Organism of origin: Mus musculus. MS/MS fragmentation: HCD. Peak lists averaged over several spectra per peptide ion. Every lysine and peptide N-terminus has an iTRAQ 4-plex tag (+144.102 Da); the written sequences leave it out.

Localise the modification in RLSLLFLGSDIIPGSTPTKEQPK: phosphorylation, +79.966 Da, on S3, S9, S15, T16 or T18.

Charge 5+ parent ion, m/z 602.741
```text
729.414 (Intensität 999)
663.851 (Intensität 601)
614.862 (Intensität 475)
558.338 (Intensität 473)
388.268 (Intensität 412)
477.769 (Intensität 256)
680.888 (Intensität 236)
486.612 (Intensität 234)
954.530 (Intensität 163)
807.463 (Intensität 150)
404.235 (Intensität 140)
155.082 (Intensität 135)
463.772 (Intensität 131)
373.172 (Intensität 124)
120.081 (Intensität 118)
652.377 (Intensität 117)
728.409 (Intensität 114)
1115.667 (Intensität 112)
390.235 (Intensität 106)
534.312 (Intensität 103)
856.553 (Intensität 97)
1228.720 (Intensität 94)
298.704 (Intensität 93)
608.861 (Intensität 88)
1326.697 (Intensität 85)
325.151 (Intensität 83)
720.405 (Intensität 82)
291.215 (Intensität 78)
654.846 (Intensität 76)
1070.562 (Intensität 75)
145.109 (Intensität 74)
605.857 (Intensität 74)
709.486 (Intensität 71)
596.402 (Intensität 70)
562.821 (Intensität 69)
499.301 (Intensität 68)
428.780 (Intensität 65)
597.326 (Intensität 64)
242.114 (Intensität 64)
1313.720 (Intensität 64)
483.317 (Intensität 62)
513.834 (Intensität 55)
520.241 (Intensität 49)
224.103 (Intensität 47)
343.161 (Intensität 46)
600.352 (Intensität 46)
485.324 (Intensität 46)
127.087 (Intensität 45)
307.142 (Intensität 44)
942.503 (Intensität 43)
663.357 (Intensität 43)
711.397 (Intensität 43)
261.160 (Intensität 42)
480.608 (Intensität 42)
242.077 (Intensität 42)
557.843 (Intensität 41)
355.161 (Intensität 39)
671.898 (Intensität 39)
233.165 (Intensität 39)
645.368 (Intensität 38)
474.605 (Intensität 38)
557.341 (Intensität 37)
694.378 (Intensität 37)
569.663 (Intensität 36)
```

The ion evidence from b(6) 2+ at 477.769, b(5) at 807.463 and b(6) at 954.530 matches a modified S3 and not a modification on S9. The assignment to S3 agrees with b(6) 2+ at 477.769, b(10) 2+ at 663.851 and y(11) 2+ at 729.414, while the assignment to S15 does not. The modification must be on S3, not on T16, to fit b(6) 2+ at 477.769, b(10) 2+ at 663.851 and y(11) 2+ at 729.414. The site of modification is S3; the peptide is RLS(+79.97)LLFLGSDIIPGSTPTKEQPK.

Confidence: firm, 99%
What each peak is: 729.414 -> y(11) 2+ | 663.851 -> b(10) 2+ | 614.862 -> b(10)-H3PO4 2+ | 558.338 -> y(7) 2+ | 388.268 -> y(2) | 477.769 -> b(6) 2+ | 680.888 -> y(10) 2+ | 486.612 -> y(11) 3+ | 954.530 -> b(6) | 807.463 -> b(5) | 404.235 -> b(5) 2+ | 155.082 -> internal-PG | 373.172 -> internal-LGSD | 120.081 -> Imm-F | 652.377 -> y(9) 2+ | 728.409 -> internal-PTKEQ | 1115.667 -> y(7) | 534.312 -> b(7) 2+ | 856.553 -> b(6)-H3PO4 | 1228.720 -> b(10)-H3PO4 | 298.704 -> b(4)-H3PO4 2+ | 608.861 -> y(8) 2+ | 1326.697 -> b(10) | 291.215 -> y(1) | 654.846 -> b(10)-H2O 2+ | 145.109 -> intact tag | 709.486 -> b(5)-H3PO4 | 596.402 -> b(4)-H3PO4 | 562.821 -> b(8) 2+ | 499.301 -> y(3)-NH3 | 428.780 -> b(6)-H3PO4 2+ | 242.114 -> internal-PGS | 483.317 -> b(3)-H3PO4 | 513.834 -> b(8)-H3PO4 2+ | 224.103 -> internal-PGS-H2O | 343.161 -> internal-PGST | 600.352 -> internal-PTKE | 485.324 -> b(7)-H3PO4 2+ | 127.087 -> internal-PG-CO | 261.160 -> internal-LF | 355.161 -> internal-EQP | 233.165 -> internal-LF-CO | 645.368 -> y(4) | 694.378 -> b(4)